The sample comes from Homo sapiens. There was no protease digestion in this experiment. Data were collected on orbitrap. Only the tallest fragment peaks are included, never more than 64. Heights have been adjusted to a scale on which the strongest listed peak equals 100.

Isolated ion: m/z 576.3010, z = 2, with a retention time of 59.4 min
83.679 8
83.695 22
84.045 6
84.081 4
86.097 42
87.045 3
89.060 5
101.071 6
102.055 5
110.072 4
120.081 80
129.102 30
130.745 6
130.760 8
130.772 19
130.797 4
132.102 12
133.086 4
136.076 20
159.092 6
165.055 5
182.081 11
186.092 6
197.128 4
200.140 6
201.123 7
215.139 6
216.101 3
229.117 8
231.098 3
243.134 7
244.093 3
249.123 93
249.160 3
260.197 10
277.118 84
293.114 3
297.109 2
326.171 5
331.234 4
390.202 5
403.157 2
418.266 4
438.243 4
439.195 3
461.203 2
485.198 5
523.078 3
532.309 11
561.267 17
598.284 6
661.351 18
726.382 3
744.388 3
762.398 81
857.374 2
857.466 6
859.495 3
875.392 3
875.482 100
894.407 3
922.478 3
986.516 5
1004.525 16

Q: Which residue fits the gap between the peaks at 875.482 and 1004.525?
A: The two peaks differ by 129.043; this matches glutamate (E), residue mass 129.043.

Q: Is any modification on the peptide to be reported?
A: No reportable modification.

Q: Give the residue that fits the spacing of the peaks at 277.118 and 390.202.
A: A residue mass of 113.084, that of leucine or isoleucine (L/I), matches the observed gap of 113.084.

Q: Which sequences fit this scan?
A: FEITENSAKL
Est. probability: 0.99
Other candidates: none

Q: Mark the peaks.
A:
132.10	y1+ +L
260.20	y2+ +K
331.23	y3+ +A
418.27	y4+ +S
532.31	y5+ +N
661.35	y6+ +E
762.40	y7+ +T
875.48	y8+ +I
438.24	y8++
1004.53	y9+ +E
277.12	b2+ +FE
390.20	b3+ +I
744.39	y7-H2O+
857.47	y8-H2O+
986.52	y9-H2O+
249.12	a2+
197.13	internal IT-H2O
200.14	internal AK
215.14	internal IT
231.10	internal TE
243.13	internal EI
244.09	internal EN
84.05	immonium E-H2O
84.08	immonium K-NH3
86.10	immonium L/I
102.06	immonium E
120.08	immonium F

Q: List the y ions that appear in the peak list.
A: y1, y2, y3, y4, y5, y6, y7, y8 and y9.

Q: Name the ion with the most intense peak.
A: m/z 875.482 is labelled y8+, which refers to the last 8 residues (ITENSAKL), charge 1+.

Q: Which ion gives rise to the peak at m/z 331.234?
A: Ion: y3+. m/z: 331.234. Corresponds to the last 3 residues (AKL), charge 1+.

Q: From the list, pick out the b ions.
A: b2 and b3.